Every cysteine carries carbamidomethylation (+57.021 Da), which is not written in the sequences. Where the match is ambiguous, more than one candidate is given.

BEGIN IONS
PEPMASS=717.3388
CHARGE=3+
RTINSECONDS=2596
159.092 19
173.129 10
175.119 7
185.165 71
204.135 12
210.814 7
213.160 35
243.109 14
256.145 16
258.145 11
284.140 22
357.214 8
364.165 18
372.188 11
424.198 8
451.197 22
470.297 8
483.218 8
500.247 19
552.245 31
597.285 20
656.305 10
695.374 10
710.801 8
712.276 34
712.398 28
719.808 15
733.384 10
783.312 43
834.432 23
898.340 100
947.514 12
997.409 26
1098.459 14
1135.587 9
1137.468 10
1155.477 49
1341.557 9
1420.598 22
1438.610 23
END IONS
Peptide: IVSGLNQPWGTVDACTSCGK (0.99)
Molecular formula: C90H144N26O31S2
Theoretical neutral mass: 2148.9932 Da
Error: +0.6 ppm
Explained intensity: 85%
Backbone bonds with an ion: 15 of 19
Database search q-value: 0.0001
Observed mass: 2148.995 Da
Order not shown by the fragments: I1-V2, S3-G4, N6-Q7, G19-K20
Interpreted peaks: 159.092 -> imm. W | 185.165 -> a2 | 204.135 -> y2 | 213.160 -> b2 | 243.109 -> int NQ | 256.145 -> int PW-CO | 258.145 -> int SGL | 284.140 -> int PW | 357.214 -> b4 | 364.165 -> y3 | 372.188 -> int SGLN | 451.197 -> y4 | 470.297 -> b5 | 552.245 -> y5 | 656.305 -> int PWGTVD | 695.374 -> b7-NH3 | 710.801 -> y13-H2O++ | 712.276 -> y6 | 712.398 -> b7 | 719.808 -> y13++ | 783.312 -> y7 | 898.340 -> y8 | 997.409 -> y9 | 1098.459 -> y10 | 1135.587 -> b11-H2O | 1137.468 -> y11-H2O | 1155.477 -> y11 | 1341.557 -> y12 | 1420.598 -> y13-H2O | 1438.610 -> y13

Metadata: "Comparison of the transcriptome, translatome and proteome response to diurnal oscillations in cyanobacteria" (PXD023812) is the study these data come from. The material is from Synechocystis sp. PCC 6803 substr. GT-I. Conditions of this sample: strain: PCC 6803 substrain GT-I; material: cells; medium: BG-11; setting: turbidostat photobioreactor, artificial day-night light regime, 7% CO2. Digested with trypsin. Which instrument and fragmentation? Q Exactive HF and HCD.